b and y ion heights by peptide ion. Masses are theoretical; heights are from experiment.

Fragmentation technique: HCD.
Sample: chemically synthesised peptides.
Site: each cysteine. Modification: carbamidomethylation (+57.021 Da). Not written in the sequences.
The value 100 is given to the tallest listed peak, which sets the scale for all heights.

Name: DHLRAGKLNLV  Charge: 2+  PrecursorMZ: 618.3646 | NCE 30
118.086/9 "y1+"
231.170/14 "y2+"
253.093/42 "b2+"
366.177/13 "b3+"
389.720/10 "b7++"
446.262/16 "b8++"
503.283/56 "b9++"
522.278/10 "b4+"
559.825/100 "b10++"
560.851/53 "y10++"
593.315/7 "b5+"
650.337/5 "b6+"
778.432/21 "b7+"
870.552/10 "y8+"
891.516/20 "b8+"
983.636/14 "y9+"
1005.559/8 "b9+"

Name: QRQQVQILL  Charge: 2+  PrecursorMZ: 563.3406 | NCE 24
132.102/2 "y1+"
245.186/32 "y2+"
285.167/2 "b2+"
320.680/2 "b5++"
358.270/4 "y3+"
384.709/49 "b6++"
413.226/1 "b3+"
441.251/100 "b7++"
486.329/4 "y4+"
497.793/45 "b8++"
541.284/4 "b4+"
585.397/1 "y5+"
640.353/14 "b5+"
768.411/34 "b6+"
841.514/1 "y7+"
881.495/61 "b7+"
994.579/5 "b8+"

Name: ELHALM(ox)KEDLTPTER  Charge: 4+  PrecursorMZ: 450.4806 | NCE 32
175.119/15 "y1+"
226.119/1 "b4++"
243.134/1 "b2+"
251.635/37 "y4++"
302.158/1 "y5++"
304.162/8 "y2+"
356.178/1 "b6++"
380.193/13 "b3+"
405.209/36 "y3+"
433.220/10 "b11+++"
451.230/10 "b4+"
484.747/3 "b8++"
499.254/1 "b13+++"
502.262/100 "y4+"
542.261/12 "b9++"
542.268/12 "b14+++"
564.314/5 "b5+"
598.803/4 "b10++"
603.310/2 "y5+"
618.300/1 "y10++"
710.361/3 "y12++"
711.349/7 "b6+"
839.444/1 "b7+"
968.487/1 "b8+"
1083.514/2 "b9+"

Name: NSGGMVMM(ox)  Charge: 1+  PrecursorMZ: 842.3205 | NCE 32
166.053/88 "y1+"
202.082/16 "b2+"
259.104/5 "b3+"
297.094/100 "y2+"
316.125/48 "b4+"
396.162/20 "y3+"
447.166/47 "b5+"
527.203/5 "y4+"
546.234/23 "b6+"

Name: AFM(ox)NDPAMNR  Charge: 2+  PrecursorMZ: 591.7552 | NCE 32
175.119/6 "y1+"
219.113/10 "b2+"
289.162/8 "y2+"
294.650/2 "y5++"
366.148/6 "b3+"
420.202/7 "y3+"
482.702/4 "y8++"
491.239/4 "y4+"
556.237/2 "y9++"
588.292/100 "y5+"
595.218/3 "b5+"
703.319/11 "y6+"
817.362/28 "y7+"
964.398/12 "y8+"

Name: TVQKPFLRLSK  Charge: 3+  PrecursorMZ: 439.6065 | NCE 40
147.113/16 "y1+"
201.123/12 "b2+"
234.145/4 "y2+"
329.182/1 "b3+"
347.229/2 "y3+"
382.245/2 "y6++"
430.771/28 "y7++"
485.795/2 "b8++"
494.819/7 "y8++"
503.330/6 "y4+"
616.414/14 "y5+"
763.482/22 "y6+"
860.535/100 "y7+"
988.630/5 "y8+"

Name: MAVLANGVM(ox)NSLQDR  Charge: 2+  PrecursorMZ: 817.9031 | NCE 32
175.119/58 "y1+"
203.085/100 "b2+"
290.146/31 "y2+"
302.153/82 "b3+"
415.237/10 "b4+"
418.204/22 "y3+"
531.289/14 "y4+"
618.321/28 "y5+"
667.330/13 "y12++"
732.363/28 "y6+"
879.399/33 "y7+"
903.443/25 "b9+"
978.467/11 "y8+"
1035.489/35 "y9+"
1149.532/44 "y10+"
1220.569/34 "y11+"
1333.653/18 "y12+"
1432.721/10 "y13+"

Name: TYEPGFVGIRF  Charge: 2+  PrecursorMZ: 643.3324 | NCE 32
166.086/1 "y1+"
265.118/48 "b2+"
296.184/1 "y5++"
322.187/4 "y2+"
369.719/1 "y6++"
394.161/8 "b3+"
398.229/1 "y7++"
435.271/2 "y3+"
446.756/28 "y8++"
491.214/1 "b4+"
492.293/28 "y4+"
511.277/1 "y9++"
548.235/1 "b5+"
560.793/1 "b10++"
591.361/18 "y5+"
695.304/1 "b6+"
738.430/6 "y6+"
794.372/1 "b7+"
795.451/16 "y7+"
892.504/100 "y8+"
1021.547/19 "y9+"
1184.610/1 "y10+"

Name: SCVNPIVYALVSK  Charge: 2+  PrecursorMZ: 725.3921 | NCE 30
147.113/15 "y1+"
234.145/17 "y2+"
248.070/100 "b2+"
333.213/6 "y3+"
347.138/28 "b3+"
446.297/7 "y4+"
461.181/15 "b4+"
495.305/13 "y9++"
552.327/4 "y10++"
558.234/2 "b5+"
671.318/2 "b6+"
680.398/16 "y6+"
779.466/10 "y7+"
892.550/4 "y8+"
989.603/49 "y9+"
1103.646/20 "y10+"
1202.714/10 "y11+"

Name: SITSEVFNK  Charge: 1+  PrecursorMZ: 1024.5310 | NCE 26
201.123/3 "b2+"
261.156/17 "y2+"
302.171/8 "b3+"
389.203/5 "b4+"
408.224/100 "y3+"
507.293/54 "y4+"
518.246/39 "b5+"
617.314/47 "b6+"
636.335/14 "y5+"
723.367/25 "y6+"
764.383/21 "b7+"
824.415/40 "y7+"
878.425/6 "b8+"

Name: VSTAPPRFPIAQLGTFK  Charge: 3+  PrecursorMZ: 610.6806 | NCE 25
147.113/2 "y1+"
187.108/15 "b2+"
288.155/4 "b3+"
294.181/1 "y2+"
359.193/5 "b4+"
382.719/1 "y7++"
395.229/1 "y3+"
452.250/2 "y4+"
456.245/1 "b5+"
477.264/1 "b9++"
487.787/1 "y9++"
565.334/1 "y5+"
687.898/9 "y12++"
693.393/2 "y6+"
736.425/100 "y13++"
764.430/4 "y7+"
771.943/20 "y14++"
822.467/39 "y15++"
856.468/1 "b8+"
865.983/27 "y16++"

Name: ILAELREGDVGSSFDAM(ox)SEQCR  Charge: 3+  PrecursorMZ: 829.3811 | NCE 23
175.119/13 "y1+"
227.175/48 "b2+"
298.213/10 "b3+"
335.150/27 "y2+"
413.663/9 "y6++"
427.255/11 "b4+"
449.181/16 "y7++"
463.208/33 "y3+"
499.269/7 "b9++"
506.695/10 "y8++"
540.339/4 "b5+"
548.803/9 "b10++"
577.314/11 "b11++"
580.229/23 "y9++"
592.251/23 "y4+"
620.830/9 "b12++"
623.745/10 "y10++"
664.346/6 "b13++"
667.261/11 "y11++"
679.283/78 "y5+"
695.772/14 "y12++"
696.440/9 "b6+"
745.306/7 "y13++"
795.394/36 "b15++"
825.483/6 "b7+"
826.318/54 "y6+"
830.912/16 "b16++"
882.504/4 "b8+"
897.355/57 "y7+"
904.430/11 "b17++"
947.946/6 "b18++"
973.902/7 "y17++"
997.531/30 "b9+"
1012.382/83 "y8+"
1030.444/13 "y18++"
1076.497/4 "b20++"
1094.965/20 "y19++"
1096.600/37 "b10+"
1130.484/100 "y20++"
1153.621/22 "b11+"
1156.512/5 "b21++"
1159.451/28 "y9+"
1187.026/14 "y21++"
1240.653/18 "b12+"
1246.483/14 "y10+"
1327.685/19 "b13+"
1333.515/8 "y11+"
1390.536/8 "y12+"
1474.754/9 "b14+"
1589.781/9 "b15+"
1660.818/4 "b16+"